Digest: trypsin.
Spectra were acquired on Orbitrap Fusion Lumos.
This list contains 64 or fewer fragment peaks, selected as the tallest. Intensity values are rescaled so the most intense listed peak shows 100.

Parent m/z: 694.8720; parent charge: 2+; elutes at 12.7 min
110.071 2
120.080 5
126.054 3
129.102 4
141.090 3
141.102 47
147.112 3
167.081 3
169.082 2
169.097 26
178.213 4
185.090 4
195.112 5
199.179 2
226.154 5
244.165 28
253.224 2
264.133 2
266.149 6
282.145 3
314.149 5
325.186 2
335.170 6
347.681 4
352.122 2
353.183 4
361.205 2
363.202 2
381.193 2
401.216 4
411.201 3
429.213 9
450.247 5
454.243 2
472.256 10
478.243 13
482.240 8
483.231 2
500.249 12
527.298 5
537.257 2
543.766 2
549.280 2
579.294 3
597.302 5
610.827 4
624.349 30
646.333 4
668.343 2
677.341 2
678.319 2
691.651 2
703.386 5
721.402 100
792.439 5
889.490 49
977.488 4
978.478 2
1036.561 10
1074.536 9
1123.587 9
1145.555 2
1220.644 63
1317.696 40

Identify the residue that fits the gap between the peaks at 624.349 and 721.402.
The gap amounts to 97.053; the matching residue is proline (P) at residue mass 97.053.

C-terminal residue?
Lysine, K.

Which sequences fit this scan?
#1 APPSFPAPPPWPK	0.99

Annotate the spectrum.
721.402 -> y6, 1220.644 -> y11, 889.490 -> y8, 141.102 -> a2, 1317.696 -> y12, 624.349 -> y5, 244.165 -> y2, 169.097 -> b2, 478.243 -> int(PPPW), 500.249 -> b5, 1036.561 -> y9, 472.256 -> a5, 1123.587 -> y10, 429.213 -> int(PPSF), 482.240 -> b5-H2O, 266.149 -> b3, 335.170 -> b4-H2O, 527.298 -> y4, 792.439 -> y7, 226.154 -> y2-H2O, 120.080 -> imm F, 195.112 -> int(PP), 597.302 -> b6, 129.102 -> y1-H2O, 610.827 -> y11^2+, 353.183 -> b4, 646.333 -> int(PAPPPW), 185.090 -> int(PS), 282.145 -> int(PPS), 167.081 -> int(PS-H2O), 147.112 -> y1, 579.294 -> b6-H2O, 668.343 -> b7, 264.133 -> int(PPS-H2O), 363.202 -> int(PAPP), 361.205 -> y6^2+, 381.193 -> int(PPW), 325.186 -> a4

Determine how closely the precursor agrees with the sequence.
m/z calculated: 694.8717. Resulting error: +0.4 ppm.

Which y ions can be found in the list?
y1, y2, y4, y5, y6, y7, y8, y9, y10, y11 and y12.

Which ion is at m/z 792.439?
You are looking at y7 at m/z 792.439, which corresponds to the last 7 residues (APPPWPK), charge 1+.

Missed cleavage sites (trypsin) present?
It has none.